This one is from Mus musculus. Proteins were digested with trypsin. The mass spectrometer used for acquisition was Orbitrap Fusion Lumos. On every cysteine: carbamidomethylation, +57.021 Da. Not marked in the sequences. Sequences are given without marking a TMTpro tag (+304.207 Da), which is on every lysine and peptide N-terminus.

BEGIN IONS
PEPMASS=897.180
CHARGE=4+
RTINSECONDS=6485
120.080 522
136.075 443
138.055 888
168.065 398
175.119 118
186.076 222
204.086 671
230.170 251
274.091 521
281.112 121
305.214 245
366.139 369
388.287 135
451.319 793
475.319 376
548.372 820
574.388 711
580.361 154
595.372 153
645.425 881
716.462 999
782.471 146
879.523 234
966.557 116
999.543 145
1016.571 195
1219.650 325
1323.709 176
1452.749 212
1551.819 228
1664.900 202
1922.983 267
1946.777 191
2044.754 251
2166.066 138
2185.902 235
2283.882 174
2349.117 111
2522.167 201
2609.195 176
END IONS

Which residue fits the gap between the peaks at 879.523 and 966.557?
The difference is 87.034, which corresponds to serine (S), residue mass 87.032.

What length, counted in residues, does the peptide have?
The peptide is 26 residues long.

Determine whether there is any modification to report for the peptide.
Yes: phosphorylation on S10.

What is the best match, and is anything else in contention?
GLVAAYSGDS[+79.9663]DNEEELVERLESEEEK (0.95)

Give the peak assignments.
136.08  immonium Y
305.21  intact tag
451.32  y1
475.32  b2
574.39  b3
580.36  y2
645.43  b4
716.46  b5
879.52  b6
966.56  b7
1323.71  y8
1452.75  y9
1551.82  y10
1664.90  y11
1922.98  y13
2166.07  y15
2522.17  y19-H3PO4
2609.20  y20-H3PO4

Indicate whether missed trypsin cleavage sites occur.
1 altogether: after R19.

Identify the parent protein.
RNA-binding protein 5 (Rbm5, Q91YE7), residues 615 to 640.

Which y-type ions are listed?
y1, y2, y8, y9, y10, y11, y13 and y15.